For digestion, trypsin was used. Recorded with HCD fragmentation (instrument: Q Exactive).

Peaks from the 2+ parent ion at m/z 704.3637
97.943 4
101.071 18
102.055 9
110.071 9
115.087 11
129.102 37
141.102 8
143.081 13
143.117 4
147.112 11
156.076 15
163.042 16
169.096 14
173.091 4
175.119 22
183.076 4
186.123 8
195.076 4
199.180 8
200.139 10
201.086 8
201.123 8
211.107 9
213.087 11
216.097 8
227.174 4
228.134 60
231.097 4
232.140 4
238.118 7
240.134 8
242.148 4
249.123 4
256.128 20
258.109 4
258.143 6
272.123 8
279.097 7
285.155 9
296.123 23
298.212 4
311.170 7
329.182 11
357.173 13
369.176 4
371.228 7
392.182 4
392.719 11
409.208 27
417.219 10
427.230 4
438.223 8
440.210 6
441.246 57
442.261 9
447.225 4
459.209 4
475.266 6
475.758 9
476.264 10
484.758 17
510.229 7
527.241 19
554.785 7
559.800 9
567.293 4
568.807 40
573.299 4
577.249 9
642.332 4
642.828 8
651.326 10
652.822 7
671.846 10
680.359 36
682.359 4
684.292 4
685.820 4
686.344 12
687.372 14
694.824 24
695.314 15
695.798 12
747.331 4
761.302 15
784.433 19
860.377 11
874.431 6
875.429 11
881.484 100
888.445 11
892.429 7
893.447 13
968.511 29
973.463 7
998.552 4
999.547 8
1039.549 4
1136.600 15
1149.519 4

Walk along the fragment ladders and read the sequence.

Neutral mass 1406.713 Da (precursor m/z 704.3637, 2+).

y ladder, starting at 19.018 for water plus a proton, read from the C-terminus:
y1 175.119: +156.101 = R
y(n) 687.372: +512.253 = unidentified residues
y(n) 784.433: +97.061 = P
y(n) 881.484: +97.051 = P
y(n) 968.511: +87.027 = S
y(n) 1039.549: +71.038 = A
y(n) 1136.600: +97.051 = P
Step from the final y ion to the whole peptide (MH+): 271.12 = a gap that may be D + R (this step gives no order)

b ladder from the N-terminus, baseline proton = 1.007:
b2 143.081: +142.074 = perhaps A + A
b3 272.123: +129.042 = E
b4 369.176: +97.053 = P
b5 440.210: +71.034 = A
b6 527.241: +87.031 = S

So far the sequence reads <gap 142.074>EPASPP<gap 512.253>R, with masses in place of the unread parts.

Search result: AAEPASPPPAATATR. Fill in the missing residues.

- AA: calculated 142.074, observed 142.074
- PAATAT: calculated 512.259, observed 512.253
Peptide mass: 1406.715 Da (calculated).

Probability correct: 0.99
Peak annotations:
y9+	881.484
y9++	441.246
y12++	568.807
y10+	968.511
y1+	175.119
int PAS	256.128
b6+	527.241
y8+	784.433
y10++	484.758
y12+	1136.600
y7+	687.372
b2+	143.081
a2+	115.087
y8++	392.719
y10-H2O++ 13C	476.264
y12-H2O++	559.800
y10-H2O++	475.758
immonium E	102.055
int PAA	240.134
b3+	272.123
int PAS-H2O	238.118
b5+	440.210
b4+	369.176
y11+	1039.549
y6-NH3+	573.299